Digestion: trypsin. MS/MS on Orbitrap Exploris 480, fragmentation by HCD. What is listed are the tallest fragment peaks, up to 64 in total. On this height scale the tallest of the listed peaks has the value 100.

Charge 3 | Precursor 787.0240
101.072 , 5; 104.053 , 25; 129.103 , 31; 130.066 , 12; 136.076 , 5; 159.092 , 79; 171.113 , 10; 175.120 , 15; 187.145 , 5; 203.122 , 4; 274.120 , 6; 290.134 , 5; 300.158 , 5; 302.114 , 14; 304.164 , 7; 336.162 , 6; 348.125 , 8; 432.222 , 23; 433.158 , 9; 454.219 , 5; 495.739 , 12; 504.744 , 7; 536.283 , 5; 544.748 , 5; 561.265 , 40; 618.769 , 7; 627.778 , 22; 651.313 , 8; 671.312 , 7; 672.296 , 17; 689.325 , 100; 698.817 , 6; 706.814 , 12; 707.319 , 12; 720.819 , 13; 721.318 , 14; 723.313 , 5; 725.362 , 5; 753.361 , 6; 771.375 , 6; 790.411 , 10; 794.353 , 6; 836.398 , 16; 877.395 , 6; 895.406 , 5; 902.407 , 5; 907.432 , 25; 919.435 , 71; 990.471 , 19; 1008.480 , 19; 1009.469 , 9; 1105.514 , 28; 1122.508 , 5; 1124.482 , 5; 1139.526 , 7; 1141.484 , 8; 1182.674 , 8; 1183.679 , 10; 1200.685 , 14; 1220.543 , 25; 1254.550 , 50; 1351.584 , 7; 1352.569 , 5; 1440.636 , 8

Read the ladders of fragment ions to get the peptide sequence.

The precursor ion (m/z 787.0240, charge 3+) has a neutral mass of 2358.050 Da.

Here is the y series, read from the C-terminus and starting from water plus a proton (19.018):
y1 175.120: +156.102 = R
y2 304.164: +129.044 = E
y3 432.222: +128.058 = Q
y4 561.265: +129.043 = E
y5 689.325: +128.060 = Q
y7 919.435: +230.110 = a gap consistent with E + T, or M + V
y8 1105.514: +186.079 = W
y9 1220.543: +115.029 = D
y10 1351.584: +131.041 = M
Mass difference, last y ion to MH+: 1007.47 = a stretch of undetermined residues

Beginning at a proton (1.007), read the b ions from the N-terminus:
b2 171.113: +170.106 = a gap consistent with A + V, or G + L/I
b3 300.158: +129.045 = E
b5 536.283: +236.125 = a gap consistent with H + V
b6 651.313: +115.030 = D
b8 836.398: +185.085 = a gap consistent with A + N, or G + Q
b9 907.432: +71.034 = A
b10 1008.480: +101.048 = T
b11 1139.526: +131.046 = M
b12 1254.550: +115.024 = D
b13 1440.636: +186.086 = W

These steps get as far as <170.106>E<236.125>D<185.085>ATMDW<230.110>QEQER, leaving the gaps open.

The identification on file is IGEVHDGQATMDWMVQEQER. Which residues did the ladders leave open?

The gap of 170.106 is IG, calculated 170.106.
The gap of 236.125 is VH, calculated 236.127.
The gap of 185.085 is GQ, calculated 185.080.
The gap of 230.110 is MV, calculated 230.109.
Calculated mass 2358.037 Da; observed 2358.050 Da.

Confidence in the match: 99%
Fragment annotation: y1 175.120, y2 304.164, y3 432.222, y4 561.265, y5 689.325, y7 919.435, y8 1105.514, y9 1220.543, y10 1351.584, b2 171.113, b3 300.158, b5 536.283, b6 651.313, b8 836.398, b9 907.432, b9++ 454.219, b10 1008.480, b10++ 504.744, b11 1139.526, b12 1254.550, b12++ 627.778, b13 1440.636, b13++ 720.819, y5-H2O 671.312, y5-NH3 672.296, y5-H2O++ 336.162, y6-NH3 771.375, y7-NH3 902.407, y8-NH3++ 544.748, b10-H2O 990.471, b10-H2O++ 495.739, b12-H2O++ 618.769, int DW-CO 274.120, int DW 302.114, int TMD 348.125, int MDW 433.158, immonium Q 101.072, immonium M 104.053, immonium W 159.092, b13++ isotope 721.318